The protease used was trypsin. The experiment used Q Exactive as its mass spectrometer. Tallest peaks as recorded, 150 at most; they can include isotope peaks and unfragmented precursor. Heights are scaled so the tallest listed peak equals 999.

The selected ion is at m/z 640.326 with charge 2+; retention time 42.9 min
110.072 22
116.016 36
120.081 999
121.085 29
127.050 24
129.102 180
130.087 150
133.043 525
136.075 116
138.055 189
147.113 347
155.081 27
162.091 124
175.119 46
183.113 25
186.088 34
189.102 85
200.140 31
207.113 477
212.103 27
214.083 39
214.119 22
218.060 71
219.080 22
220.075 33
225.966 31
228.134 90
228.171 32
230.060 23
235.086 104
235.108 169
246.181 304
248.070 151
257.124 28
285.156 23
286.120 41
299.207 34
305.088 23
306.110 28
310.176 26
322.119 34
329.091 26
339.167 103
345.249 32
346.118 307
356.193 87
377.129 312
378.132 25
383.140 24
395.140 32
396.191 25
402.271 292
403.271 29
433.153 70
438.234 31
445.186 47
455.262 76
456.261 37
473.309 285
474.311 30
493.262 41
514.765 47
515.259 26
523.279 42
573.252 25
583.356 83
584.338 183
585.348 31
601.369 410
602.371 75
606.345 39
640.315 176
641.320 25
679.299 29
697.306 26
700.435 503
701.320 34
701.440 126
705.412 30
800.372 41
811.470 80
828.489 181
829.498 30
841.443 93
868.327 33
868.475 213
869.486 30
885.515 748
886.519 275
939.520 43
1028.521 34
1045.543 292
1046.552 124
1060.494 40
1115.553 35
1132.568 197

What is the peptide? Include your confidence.
FSC[Carbamidomethyl]GQVQAGVVK
How sure: 0.99
Runners-up: none

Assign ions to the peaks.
{"147.113": "y1+", "246.181": "y2+", "345.249": "y3+", "402.271": "y4+", "473.309": "y5+", "601.369": "y6+", "700.435": "y7+", "828.489": "y8+", "885.515": "y9+", "1045.543": "y10+", "523.279": "y10++", "1132.568": "y11+", "235.108": "b2+", "395.140": "b3+", "129.102": "y1-H2O+", "130.087": "y1-NH3+", "228.171": "y2-H2O+", "584.338": "y6-NH3+", "811.470": "y8-NH3+", "868.475": "y9-NH3+", "1028.521": "y10-NH3+", "514.765": "y10-NH3++", "1115.553": "y11-NH3+", "377.129": "b3-H2O+", "207.113": "a2+", "186.088": "internal GQ", "200.140": "internal QV-CO", "218.060": "internal C[Carbamidomethyl]G", "220.075": "internal SC[Carbamidomethyl]-CO", "228.134": "internal QV", "230.060": "internal SC[Carbamidomethyl]-H2O", "248.070": "internal SC[Carbamidomethyl]", "257.124": "internal QAG", "285.156": "internal GQV", "346.118": "internal C[Carbamidomethyl]GQ", "356.193": "internal QVQ", "433.153": "internal SC[Carbamidomethyl]GQ", "445.186": "internal C[Carbamidomethyl]GQV", "120.081": "imm. F", "133.043": "imm. C(cam)", "121.085": "imm. F M+1", "378.132": "b3-H2O+ M+1", "403.271": "y4+ M+1", "474.311": "y5+ M+1", "602.371": "y6+ M+1", "701.440": "y7+ M+1", "829.498": "y8+ M+1", "886.519": "y9+ M+1", "1046.552": "y10+ M+1"}

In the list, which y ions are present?
y1, y2, y3, y4, y5, y6, y7, y8, y9, y10 and y11.

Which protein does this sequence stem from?
Non-specific lipid-transfer protein (LOC101266573, A0A3Q7JDW8), residues 24 to 35; number of other genes with the same peptide: 1.

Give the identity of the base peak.
m/z 120.081 is identified as imm. F, representing the immonium ion of phenylalanine.